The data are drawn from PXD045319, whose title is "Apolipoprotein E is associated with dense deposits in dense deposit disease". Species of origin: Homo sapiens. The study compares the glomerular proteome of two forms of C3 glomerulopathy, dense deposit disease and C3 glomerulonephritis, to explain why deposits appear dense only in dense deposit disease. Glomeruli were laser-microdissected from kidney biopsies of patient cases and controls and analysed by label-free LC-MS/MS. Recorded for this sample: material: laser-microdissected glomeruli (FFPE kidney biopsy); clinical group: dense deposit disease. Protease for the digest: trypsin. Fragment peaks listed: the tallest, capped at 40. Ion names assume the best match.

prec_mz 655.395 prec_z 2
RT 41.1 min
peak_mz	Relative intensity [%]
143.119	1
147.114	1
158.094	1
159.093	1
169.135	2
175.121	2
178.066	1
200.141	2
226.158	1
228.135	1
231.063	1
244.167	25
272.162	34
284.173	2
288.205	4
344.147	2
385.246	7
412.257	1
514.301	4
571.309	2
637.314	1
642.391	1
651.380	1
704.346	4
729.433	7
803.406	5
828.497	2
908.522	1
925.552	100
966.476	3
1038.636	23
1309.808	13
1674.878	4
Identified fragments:
  175.12 y1
  288.21 y2
  514.30 y4
  642.39 y5
  729.43 y6
  828.50 y7
  925.55 y8
  1038.64 y9
  272.16 b2
  385.25 b3
  158.09 y1-NH3
  908.52 y8-NH3
  244.17 a2
  226.16 internal KP
  412.26 internal PVSK
Candidate: (+57.02)-TLLPVSKPEIR
Match probability: 0.65
Precursor neutral mass: 1308.775 Da